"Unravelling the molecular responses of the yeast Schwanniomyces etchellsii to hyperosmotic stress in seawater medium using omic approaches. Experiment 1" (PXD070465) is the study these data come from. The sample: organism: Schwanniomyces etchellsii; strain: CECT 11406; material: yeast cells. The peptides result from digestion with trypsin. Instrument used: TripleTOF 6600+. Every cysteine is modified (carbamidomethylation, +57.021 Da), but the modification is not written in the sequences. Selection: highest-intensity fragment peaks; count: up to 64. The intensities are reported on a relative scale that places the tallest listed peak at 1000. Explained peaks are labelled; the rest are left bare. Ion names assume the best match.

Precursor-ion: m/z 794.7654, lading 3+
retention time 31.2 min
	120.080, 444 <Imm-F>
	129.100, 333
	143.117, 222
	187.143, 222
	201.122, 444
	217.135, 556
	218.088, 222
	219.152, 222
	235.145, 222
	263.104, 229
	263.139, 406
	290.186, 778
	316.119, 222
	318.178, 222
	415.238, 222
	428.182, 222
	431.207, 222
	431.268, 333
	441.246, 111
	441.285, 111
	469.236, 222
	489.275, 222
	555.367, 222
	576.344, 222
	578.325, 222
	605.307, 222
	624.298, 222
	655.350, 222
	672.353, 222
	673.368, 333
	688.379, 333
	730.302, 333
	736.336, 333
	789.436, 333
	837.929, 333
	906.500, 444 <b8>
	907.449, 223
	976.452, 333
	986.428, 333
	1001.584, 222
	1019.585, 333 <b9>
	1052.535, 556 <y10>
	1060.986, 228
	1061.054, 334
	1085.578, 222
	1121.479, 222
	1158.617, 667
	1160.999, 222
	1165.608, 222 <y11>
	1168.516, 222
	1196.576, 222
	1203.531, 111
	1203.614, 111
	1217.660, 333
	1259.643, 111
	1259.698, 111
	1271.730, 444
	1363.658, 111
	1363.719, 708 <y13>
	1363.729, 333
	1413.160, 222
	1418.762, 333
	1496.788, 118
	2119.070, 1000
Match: KVSVYLESLPTIDSGDVFVVSK (60%)
Measured neutral mass: 2381.274 Da